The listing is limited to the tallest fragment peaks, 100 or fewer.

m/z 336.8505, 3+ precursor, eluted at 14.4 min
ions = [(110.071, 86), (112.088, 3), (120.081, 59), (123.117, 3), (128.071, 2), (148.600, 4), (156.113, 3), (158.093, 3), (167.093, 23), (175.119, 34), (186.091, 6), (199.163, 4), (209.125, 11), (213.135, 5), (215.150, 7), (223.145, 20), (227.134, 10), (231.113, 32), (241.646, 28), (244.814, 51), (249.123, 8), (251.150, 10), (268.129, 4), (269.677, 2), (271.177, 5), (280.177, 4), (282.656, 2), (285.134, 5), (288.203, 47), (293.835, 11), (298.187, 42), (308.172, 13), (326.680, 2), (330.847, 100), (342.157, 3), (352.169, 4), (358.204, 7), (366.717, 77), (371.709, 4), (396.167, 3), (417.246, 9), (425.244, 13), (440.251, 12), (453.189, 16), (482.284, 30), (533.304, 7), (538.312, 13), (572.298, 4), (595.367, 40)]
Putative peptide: EFHLH(+57.02)LR 0.90
Mods: carbamidomethylation on H5
Precursor error: -0.4 ppm
Bonds covered: 6 of 6
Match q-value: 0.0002
Order taken from the database: none
Labelled peaks: Imm-H 110.071; Imm-R-NH3 112.088; Imm-F 120.081; y1-NH3 158.093; y1 175.119; y3²⁺ 241.646; y5³⁺ 244.814; a2 249.123; internal-HL 251.150; y2-NH3 271.177; internal-LH(+57.02)-CO 280.177; internal-FH 285.134; y2 288.203; y6³⁺ 293.835; y4²⁺ 298.187; internal-LH(+57.02) 308.172; parent-H2O³⁺ 330.847; b5-H2O²⁺ 352.169; y5-NH3²⁺ 358.204; y5²⁺ 366.717; b3-H2O 396.167; y6²⁺ 440.251; y3 482.284; y4 595.367

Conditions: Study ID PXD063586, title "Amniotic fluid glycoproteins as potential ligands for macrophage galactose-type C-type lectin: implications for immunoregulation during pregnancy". The sample was sourced from Homo sapiens. Experimental condition: material: amniotic fluid. Proteins were subjected to digestion with trypsin. The mass spectrometer was Orbitrap Exploris 480.